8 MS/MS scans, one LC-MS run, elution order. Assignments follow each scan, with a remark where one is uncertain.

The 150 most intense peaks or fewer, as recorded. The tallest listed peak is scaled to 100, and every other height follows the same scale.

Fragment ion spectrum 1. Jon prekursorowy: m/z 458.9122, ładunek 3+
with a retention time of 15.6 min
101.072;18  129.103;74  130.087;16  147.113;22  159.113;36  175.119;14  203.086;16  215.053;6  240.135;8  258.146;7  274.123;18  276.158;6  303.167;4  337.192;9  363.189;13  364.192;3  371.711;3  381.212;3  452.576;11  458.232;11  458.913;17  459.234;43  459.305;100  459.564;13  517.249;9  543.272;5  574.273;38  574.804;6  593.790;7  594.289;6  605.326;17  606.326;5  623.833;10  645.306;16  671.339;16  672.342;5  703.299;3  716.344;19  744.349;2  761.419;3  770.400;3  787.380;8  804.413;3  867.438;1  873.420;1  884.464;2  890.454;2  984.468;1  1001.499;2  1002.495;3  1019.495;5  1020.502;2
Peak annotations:
147.113	y1
276.158	y2
363.189	y3
605.326	y5
303.167	y5^2
761.419	y7
381.212	y7^2
890.454	y8
1019.495	y9
623.833	y11^2
671.339	b7
770.400	b8
884.464	b9
129.103	y1-H2O
130.087	y1-NH3
258.146	y2-H2O
873.420	y8-NH3
1001.499	y9-H2O
1002.495	y9-NH3
867.438	b9-NH3
101.072	a2
458.913	parent^3
364.192	y3 13C
606.326	y5 13C
672.342	b7 13C
1020.502	y9 13C
Suggested sequence: GAVKEEGVNKSEK, 0.99
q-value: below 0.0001; Measured neutral mass: 1373.715 Da; Order not fixed by the main ion series: G1-A2, V3-K4

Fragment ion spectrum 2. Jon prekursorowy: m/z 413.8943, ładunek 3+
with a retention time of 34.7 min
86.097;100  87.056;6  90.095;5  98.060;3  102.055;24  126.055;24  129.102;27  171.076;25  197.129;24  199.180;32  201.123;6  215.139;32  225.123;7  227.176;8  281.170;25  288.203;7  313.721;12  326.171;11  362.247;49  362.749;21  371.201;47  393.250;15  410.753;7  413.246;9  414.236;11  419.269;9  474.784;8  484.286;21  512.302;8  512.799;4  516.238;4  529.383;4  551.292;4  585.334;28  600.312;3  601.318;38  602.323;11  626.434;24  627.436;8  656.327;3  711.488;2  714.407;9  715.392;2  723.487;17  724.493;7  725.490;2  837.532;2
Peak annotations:
288.203	y2
529.383	y4
626.434	y5
313.721	y5^2
723.487	y6
362.247	y6^2
837.532	y7
419.269	y7^2
512.302	y9^2
410.753	y7-NH3^2
474.784	y8-H2O^2
102.055	a1
86.097	imm L/I
87.056	imm N
362.749	y6^2 13C
512.799	y9^2 13C
627.436	y5 13C
724.493	y6 13C
Suggested sequence: ESGENPPLKLR, 0.99
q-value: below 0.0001; Measured neutral mass: 1238.661 Da; Order not fixed by the main ion series: E1-S2, G3-E4, L8-K9, L10-R11

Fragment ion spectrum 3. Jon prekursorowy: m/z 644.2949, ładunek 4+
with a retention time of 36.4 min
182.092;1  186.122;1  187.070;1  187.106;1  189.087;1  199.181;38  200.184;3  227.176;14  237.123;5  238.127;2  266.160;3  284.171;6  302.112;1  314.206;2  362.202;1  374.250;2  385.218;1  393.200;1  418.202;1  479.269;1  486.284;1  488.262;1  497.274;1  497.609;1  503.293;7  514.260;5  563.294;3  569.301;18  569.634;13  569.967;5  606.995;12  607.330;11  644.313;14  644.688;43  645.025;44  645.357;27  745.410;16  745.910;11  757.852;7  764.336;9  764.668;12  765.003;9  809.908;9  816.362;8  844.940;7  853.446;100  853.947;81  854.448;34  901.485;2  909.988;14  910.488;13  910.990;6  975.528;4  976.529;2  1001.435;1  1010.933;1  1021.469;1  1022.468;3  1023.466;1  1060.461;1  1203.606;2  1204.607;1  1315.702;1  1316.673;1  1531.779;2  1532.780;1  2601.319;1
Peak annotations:
284.171	y2
1060.461	y9
514.260	b4
393.200	b6^2
757.852	b13^2
764.336	b20^3
266.160	y2-H2O
1001.435	b18-H2O^2
764.668	b20^3 13C
765.003	b20^3 13C2
Suggested sequence: RLEDDRAWQGTADGGMMERDHK, 0.60
Measured neutral mass: 2573.150 Da

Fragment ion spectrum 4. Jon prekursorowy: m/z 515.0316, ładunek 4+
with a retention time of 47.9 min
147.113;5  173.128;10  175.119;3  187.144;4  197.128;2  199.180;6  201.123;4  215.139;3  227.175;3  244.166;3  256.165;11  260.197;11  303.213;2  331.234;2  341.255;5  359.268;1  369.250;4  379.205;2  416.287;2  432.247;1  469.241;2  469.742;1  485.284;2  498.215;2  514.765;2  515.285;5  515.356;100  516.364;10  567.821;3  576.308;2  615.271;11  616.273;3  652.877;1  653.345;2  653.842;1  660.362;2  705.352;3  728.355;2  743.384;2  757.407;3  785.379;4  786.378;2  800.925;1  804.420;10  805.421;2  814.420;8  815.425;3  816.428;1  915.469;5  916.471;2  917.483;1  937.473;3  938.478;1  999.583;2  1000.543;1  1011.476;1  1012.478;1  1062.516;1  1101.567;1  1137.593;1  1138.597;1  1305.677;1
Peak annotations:
147.113	y1
244.166	y2
937.473	y8
469.241	y8^2
1137.593	y10
1305.677	y12
653.345	y12^2
201.123	b2
173.128	a2
469.742	y8^2 13C
653.842	y12^2 13C
938.478	y8 13C
1138.597	y10 13C
Suggested sequence: SILFKYPASLPDSHKEPK, 0.90
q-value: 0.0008; Measured neutral mass: 2056.097 Da; Order not fixed by the main ion series: S1-I2, L3-Y6, P7-A8, S9-L10, P11-E16
Another precursor seems to contribute: REVDDLGPEVGDIK (3+, m/z 514.60): y2 260.197, y4 432.247, b5 615.271, b6 728.355, y7 757.407, b7 785.379, b9 1011.476

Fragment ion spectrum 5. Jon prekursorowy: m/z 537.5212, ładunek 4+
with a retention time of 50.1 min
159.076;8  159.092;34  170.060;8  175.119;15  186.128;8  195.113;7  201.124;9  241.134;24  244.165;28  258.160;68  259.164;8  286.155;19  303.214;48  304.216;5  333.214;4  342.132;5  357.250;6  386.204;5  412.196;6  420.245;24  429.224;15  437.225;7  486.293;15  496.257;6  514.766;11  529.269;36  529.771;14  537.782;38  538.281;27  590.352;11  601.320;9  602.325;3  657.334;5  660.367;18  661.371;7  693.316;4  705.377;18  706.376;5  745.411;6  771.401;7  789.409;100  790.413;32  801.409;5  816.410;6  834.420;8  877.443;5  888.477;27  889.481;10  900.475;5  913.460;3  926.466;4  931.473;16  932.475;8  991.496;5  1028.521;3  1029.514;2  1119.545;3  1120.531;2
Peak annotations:
333.214	y3
420.245	y4
590.352	y6
705.377	y7
834.420	y8
931.473	y9
1028.521	y10
514.766	y10^2
159.076	b2
877.443	b8
1119.545	b10
657.334	b12^2
258.160	y5-H2O^2
816.410	y8-H2O
913.460	y9-H2O
342.132	internal-PED
706.376	y7 13C
932.475	y9 13C
Suggested sequence: TGSNEFKLNQPPEDGISSVK, 0.99
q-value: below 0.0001; Measured neutral mass: 2146.056 Da; Order not fixed by the main ion series: T1-G2, S3-L8, N9-Q10, G15-I16, S18-K20

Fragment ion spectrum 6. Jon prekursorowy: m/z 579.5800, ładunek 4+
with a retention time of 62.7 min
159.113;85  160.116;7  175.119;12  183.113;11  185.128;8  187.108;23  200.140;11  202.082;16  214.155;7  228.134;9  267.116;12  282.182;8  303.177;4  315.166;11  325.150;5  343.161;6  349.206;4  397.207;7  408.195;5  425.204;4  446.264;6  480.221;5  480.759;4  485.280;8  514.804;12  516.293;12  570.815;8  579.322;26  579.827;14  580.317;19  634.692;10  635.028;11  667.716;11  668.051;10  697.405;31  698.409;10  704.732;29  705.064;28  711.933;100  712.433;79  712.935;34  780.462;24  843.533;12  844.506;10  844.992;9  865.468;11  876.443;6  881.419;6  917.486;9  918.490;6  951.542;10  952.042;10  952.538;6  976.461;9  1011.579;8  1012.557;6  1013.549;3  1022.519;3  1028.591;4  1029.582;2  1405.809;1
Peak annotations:
175.119	y1
303.177	y2
1028.591	y8
514.804	y8^2
711.933	y12^2
780.462	y13^2
951.542	y16^2
634.692	y16^3
667.716	y17^3
187.108	b2
315.166	b3
1011.579	y8-NH3
397.207	b4-NH3
159.113	a2
185.128	internal-AL
200.140	internal-VQ-CO
228.134	internal-VQ
282.182	internal-PAL
343.161	internal-QVD
480.221	internal-DVQH
160.116	a2 13C
635.028	y16^3 13C
668.051	y17^3 13C
712.433	y12^2 13C
712.935	y12^2 13C2
952.042	y16^2 13C
952.538	y16^2 13C2
Suggested sequence: SVQVDVQHPALIPVLRPYQR, 0.90
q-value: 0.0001; Measured neutral mass: 2314.291 Da; Order not fixed by the main ion series: S1-V2, D5-Q7, P9-I12, P13-Y18

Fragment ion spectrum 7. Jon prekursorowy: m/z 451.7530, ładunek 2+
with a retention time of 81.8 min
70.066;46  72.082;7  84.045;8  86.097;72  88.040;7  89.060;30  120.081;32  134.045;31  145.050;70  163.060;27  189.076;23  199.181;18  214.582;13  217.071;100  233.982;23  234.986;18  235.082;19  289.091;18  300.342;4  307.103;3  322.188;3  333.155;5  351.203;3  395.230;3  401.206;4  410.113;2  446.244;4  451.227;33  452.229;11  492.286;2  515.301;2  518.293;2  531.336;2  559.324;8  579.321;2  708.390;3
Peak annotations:
134.045	y1
401.206	y4
559.324	b5
199.181	a2
333.155	internal-FQG
70.066	imm P
84.045	imm Q-NH3
86.097	imm L/I
88.040	imm D
120.081	imm F
Suggested sequence: LIFQGPLD, 0.90
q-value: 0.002; Measured neutral mass: 901.491 Da; Order not fixed by the main ion series: L1-Q4, P6-L7

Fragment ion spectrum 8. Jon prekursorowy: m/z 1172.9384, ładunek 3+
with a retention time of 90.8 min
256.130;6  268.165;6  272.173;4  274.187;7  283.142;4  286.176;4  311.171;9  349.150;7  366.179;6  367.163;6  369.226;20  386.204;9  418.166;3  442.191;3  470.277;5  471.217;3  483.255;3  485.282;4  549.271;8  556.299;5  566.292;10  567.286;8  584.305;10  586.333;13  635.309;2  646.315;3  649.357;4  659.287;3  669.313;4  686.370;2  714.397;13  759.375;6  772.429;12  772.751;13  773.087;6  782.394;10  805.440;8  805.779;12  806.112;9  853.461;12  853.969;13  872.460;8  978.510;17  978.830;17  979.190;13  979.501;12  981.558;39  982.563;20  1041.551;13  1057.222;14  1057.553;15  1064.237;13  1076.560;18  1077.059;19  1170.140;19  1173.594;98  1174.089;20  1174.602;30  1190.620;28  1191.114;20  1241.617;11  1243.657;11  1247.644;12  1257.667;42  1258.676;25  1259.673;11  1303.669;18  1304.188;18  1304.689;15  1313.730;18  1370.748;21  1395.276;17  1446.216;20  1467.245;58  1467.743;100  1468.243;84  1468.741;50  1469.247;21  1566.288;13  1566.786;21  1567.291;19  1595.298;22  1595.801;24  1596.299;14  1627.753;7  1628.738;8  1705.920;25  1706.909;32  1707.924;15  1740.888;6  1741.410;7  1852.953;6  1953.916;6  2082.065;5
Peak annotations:
272.173	y2
369.226	y3
470.277	y4
714.397	y6
981.558	y9
1257.667	y11
1370.748	y12
1705.920	y15
853.461	y15^2
1852.953	y16
1076.560	y19^2
1303.669	y23^2
1467.245	y26^2
1566.288	y28^2
386.204	b4
483.255	b5
584.305	b6
782.394	b8
311.171	b3-H2O
566.292	b6-H2O
567.286	b6-NH3
256.130	internal-GPT
268.165	internal-PAV
283.142	internal-QGP
442.191	internal-PTEN
471.217	internal-ENLN
853.969	y15^2 13C
982.563	y9 13C
1077.059	y19^2 13C
1258.676	y11 13C
1259.673	y11 13C2
1467.743	y26^2 13C
1468.243	y26^2 13C2
1468.741	y26^2 13C3
1566.786	y28^2 13C
1567.291	y28^2 13C2
1706.909	y15 13C
1707.924	y15 13C2
Suggested sequence: LSQGPTPTENLNLANNFPTHIFEPAVMLTPPR, 0.90
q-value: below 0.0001; Measured neutral mass: 3515.793 Da; Order not fixed by the main ion series: L1-G4, P7-T8, N10-L13, A14-N16, P18-H20, F22-E23, P24-V26, M27-L28, P31-R32

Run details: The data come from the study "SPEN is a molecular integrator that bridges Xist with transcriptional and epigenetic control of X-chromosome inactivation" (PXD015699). The biological source of the sample is Mus musculus. Recorded for this sample: material: nuclear extract; extract: GFP-trap immunoprecipitate. For digestion, trypsin was used. Mass spectrometer Q Exactive HF-X, fragmentation HCD.